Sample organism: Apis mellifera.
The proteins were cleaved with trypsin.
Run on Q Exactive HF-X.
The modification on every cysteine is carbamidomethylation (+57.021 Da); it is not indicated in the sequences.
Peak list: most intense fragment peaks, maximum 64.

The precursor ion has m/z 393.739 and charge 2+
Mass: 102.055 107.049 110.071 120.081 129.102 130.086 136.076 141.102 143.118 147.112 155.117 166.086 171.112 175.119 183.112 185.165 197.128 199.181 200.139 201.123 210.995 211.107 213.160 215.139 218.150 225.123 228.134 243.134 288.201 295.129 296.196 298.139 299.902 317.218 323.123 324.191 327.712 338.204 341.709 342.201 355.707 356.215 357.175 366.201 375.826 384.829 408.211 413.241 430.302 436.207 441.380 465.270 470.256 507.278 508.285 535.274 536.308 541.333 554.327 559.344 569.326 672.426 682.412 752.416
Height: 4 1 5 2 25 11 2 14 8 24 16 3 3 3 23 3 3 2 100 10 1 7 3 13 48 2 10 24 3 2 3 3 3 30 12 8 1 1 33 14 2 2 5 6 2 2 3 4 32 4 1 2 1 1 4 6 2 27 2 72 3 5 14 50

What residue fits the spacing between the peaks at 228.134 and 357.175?
The observed gap, 129.041, agrees with the residue mass of glutamate (E), 129.043.

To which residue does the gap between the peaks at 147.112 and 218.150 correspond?
That is a gap of 71.038, so it matches alanine (A) (residue mass 71.037).

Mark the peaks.
147.112 is y1, 218.150 is y2, 317.218 is y3, 430.302 is y4, 559.344 is y5, 672.426 is y6, 228.134 is b2, 357.175 is b3, 470.256 is b4, 569.326 is b5, 129.102 is y1-H2O, 130.086 is y1-NH3, 201.123 is y2-NH3, 541.333 is y5-H2O, 327.712 is y6-H2O^2+, 211.107 is b2-NH3, 200.139 is a2, 143.118 is VA-CO internal, 171.112 is VA internal, 185.165 is IV-CO internal, 213.160 is IV internal, 215.139 is IE-CO internal, 225.123 is IE-H2O internal, 243.134 is IE internal, 324.191 is EIV-H2O internal, 338.204 is IEI-H2O internal, 342.201 is EIV internal, 356.215 is IEI internal, 413.241 is EIVA internal, 102.055 is imm. E

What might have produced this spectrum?
  NIEIVAK (secure)